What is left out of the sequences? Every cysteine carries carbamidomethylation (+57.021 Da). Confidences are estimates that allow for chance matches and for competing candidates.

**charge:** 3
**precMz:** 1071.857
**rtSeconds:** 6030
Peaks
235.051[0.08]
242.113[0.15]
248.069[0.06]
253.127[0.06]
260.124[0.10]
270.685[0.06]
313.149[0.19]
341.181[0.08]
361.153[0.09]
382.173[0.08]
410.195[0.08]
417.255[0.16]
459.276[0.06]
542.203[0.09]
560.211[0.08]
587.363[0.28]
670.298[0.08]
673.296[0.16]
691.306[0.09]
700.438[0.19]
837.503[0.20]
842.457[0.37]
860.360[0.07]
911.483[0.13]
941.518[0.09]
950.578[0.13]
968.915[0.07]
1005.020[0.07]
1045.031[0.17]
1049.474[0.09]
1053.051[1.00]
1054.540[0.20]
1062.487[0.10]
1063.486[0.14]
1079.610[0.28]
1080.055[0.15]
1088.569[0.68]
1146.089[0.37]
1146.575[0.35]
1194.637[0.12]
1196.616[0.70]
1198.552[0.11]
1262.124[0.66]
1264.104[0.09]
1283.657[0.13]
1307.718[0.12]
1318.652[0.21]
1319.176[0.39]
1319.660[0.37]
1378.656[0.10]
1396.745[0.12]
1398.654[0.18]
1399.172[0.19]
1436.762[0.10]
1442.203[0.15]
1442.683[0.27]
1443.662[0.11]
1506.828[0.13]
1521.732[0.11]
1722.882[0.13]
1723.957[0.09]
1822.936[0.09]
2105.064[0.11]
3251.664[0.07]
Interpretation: TASASCLMTDAPGEVSEAQLDELHLAVNRK, 99%
Explained intensity: 57%; Backbone bonds with an ion: 18 of 29; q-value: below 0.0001; Source protein: Aspartate--tRNA(Asp/Asn) ligase (aspS, A0ABM5LZS3); Location: 560-589; Taxon: Bacillus atrophaeus
Interpreted peaks:
ion	m/z
b3-H2O	242.113
internal SC	248.069
b3	260.124
b4-H2O	313.149
internal SCL	361.153
y3	417.255
b6-H2O	560.211
y5	587.363
b7-H2O	673.296
b7	691.306
y6	700.438
y7	837.503
y16++	911.483
y8	950.578
y19++	1053.051
y20-NH3++	1080.055
y20++	1088.569
y21++	1146.089
y10	1194.637
y22++	1196.616
y23++	1262.124
y11	1307.718
y24++	1318.652
b27++	1399.172
y26++	1442.203
y13	1506.828
y15	1722.882
y19	2105.064

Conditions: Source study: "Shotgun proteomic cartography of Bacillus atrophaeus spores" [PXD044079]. Biological source: Bacillus atrophaeus ATCC 9372. Proteolysis: trypsin. The measurements were made on Q Exactive HF.